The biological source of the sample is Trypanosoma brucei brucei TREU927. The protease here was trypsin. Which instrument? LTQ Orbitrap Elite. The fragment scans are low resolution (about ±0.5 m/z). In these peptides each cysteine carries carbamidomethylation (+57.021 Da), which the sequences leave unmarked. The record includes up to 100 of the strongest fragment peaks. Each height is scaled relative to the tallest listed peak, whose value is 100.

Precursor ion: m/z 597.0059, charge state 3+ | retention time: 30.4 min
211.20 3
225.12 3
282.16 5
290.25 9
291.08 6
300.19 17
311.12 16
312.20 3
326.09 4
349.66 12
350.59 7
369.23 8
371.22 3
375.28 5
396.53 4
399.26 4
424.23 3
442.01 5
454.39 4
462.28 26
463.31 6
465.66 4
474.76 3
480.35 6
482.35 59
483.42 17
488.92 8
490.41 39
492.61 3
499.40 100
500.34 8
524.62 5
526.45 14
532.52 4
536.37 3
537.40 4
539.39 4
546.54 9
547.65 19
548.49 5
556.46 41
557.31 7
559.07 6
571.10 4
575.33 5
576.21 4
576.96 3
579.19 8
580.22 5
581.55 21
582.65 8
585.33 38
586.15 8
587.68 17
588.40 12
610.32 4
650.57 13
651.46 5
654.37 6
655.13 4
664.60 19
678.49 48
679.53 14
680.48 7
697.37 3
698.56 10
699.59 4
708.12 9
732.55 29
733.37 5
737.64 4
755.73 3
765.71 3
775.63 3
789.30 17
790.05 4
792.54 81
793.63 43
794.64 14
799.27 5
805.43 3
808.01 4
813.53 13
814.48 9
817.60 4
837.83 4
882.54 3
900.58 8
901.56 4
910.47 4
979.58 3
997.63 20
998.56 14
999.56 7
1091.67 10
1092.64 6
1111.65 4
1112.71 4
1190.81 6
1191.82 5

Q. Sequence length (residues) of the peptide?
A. 16 residues long.

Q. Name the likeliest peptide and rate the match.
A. RLVLPVNPSDVHSISR
Probability: 99%
Competing matches: nothing close

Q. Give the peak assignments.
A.
375.28: y3
462.28: y4
300.19: y5^2
698.56: y6
349.66: y6^2
813.53: y7
900.58: y8
997.63: y9
499.40: y9^2
1111.65: y10
556.46: y10^2
654.37: y12^2
369.23: b3
482.35: b4
290.25: b5^2
678.49: b6
792.54: b7
488.92: b9^2
1091.67: b10
546.54: b10^2
1190.81: b11
664.60: b12^2
708.12: b13^2
490.41: y9-H2O^2
463.31: y4+i
483.42: b4+i
679.53: b6+i
699.59: y6+i
793.63: b7+i
901.56: y8+i
998.56: y9+i
1092.64: b10+i
1191.82: b11+i

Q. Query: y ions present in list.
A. y3, y4, y5, y6, y7, y8, y9, y10 and y12.

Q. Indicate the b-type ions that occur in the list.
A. b3, b4, b5, b6, b7, b9, b10, b11, b12 and b13.

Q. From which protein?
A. Spliced leader RNA PSE-promoter transcription factor, putative (Tb07.27M11.650, Q57WR3), residues 28 to 43.

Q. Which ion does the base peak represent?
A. m/z 499.40 = y9^2; the last 9 residues (PSDVHSISR), charge 2+.